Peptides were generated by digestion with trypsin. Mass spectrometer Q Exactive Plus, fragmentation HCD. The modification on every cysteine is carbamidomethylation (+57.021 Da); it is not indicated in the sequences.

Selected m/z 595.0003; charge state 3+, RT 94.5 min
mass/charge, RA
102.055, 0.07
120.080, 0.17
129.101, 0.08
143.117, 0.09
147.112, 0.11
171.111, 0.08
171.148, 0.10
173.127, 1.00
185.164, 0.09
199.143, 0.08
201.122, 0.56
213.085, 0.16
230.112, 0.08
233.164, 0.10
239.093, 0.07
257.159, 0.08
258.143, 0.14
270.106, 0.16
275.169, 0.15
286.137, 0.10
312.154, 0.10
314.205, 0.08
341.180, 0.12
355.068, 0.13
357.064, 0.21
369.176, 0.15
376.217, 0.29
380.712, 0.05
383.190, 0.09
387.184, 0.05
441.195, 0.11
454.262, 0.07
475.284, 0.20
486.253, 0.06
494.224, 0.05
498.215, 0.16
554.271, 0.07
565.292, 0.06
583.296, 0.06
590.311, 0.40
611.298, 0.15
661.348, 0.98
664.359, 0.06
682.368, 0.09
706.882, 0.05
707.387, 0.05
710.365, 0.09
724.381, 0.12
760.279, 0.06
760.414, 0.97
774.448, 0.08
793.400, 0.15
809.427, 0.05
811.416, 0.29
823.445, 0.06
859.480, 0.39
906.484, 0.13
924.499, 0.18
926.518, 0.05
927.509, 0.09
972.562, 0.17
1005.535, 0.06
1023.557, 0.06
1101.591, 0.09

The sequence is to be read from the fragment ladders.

Precursor (3+) at m/z 595.0003: neutral mass 1781.979 Da.

y series, read from the C-terminus, starting from water plus a proton (19.018):
y1 147.112: +128.094 = K
y2 275.169: +128.057 = Q
y3 376.217: +101.048 = T
y4 475.284: +99.067 = V
y5 590.311: +115.027 = D
y6 661.348: +71.037 = A
y7 760.414: +99.066 = V
y8 859.480: +99.066 = V
y9 972.562: +113.082 = L/I
MH+ - last y ion: 810.42 = a gap that this step does not resolve

b ladder as read from the N-terminus, with a proton (1.007) as the base:
b2 201.122: +200.115 = a gap consistent with L/I + S, or T + V
b3 314.205: +113.083 = L/I
b? 682.368: +368.163 = a gap that this step does not resolve
b? 811.416: +129.048 = E
b? 924.499: +113.083 = L/I
b? 1023.557: +99.058 = V

These steps get as far as <gap 200.115>L<gap 368.163>ELVVADVTQK, leaving the gaps open. I and L are not distinguished.

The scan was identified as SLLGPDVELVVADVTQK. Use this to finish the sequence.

200.115 = SL (calculated 200.116)
368.163 = GPDV (calculated 368.170)
The whole peptide comes to 1781.977 Da, against 1781.979 measured.

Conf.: firm, 99%
What each peak is: a2+ (173.13); y6+ (661.35); y7+ (760.41); b2+ (201.12); y5+ (590.31); y8+ (859.48); y3+ (376.22); b8+ (811.42); y4+ (475.28); b9+ (924.50); y9+ (972.56); GPD internal (270.11); PD internal (213.09); GPDV internal (369.18); b8-H2O+ (793.40); y2+ (275.17); y2-NH3+ (258.14); b9-H2O+ (906.48); PDVE internal (441.20); y1+ (147.11); VAD internal (286.14); PDV internal (312.15); VV-CO internal (171.15); LG-CO internal (143.12); LGPD internal (383.19); b7+ (682.37); y2-H2O+ (257.16); b3+ (314.21); y1-H2O+ (129.10); VV internal (199.14); TQ internal (230.11); LG internal (171.11); immonium E (102.06); b7-H2O+ (664.36); b10+ (1023.56); b6-H2O+ (565.29); ADVT internal (387.18); y7++ (380.71); y13++ isotope (707.39); y13++ (706.88)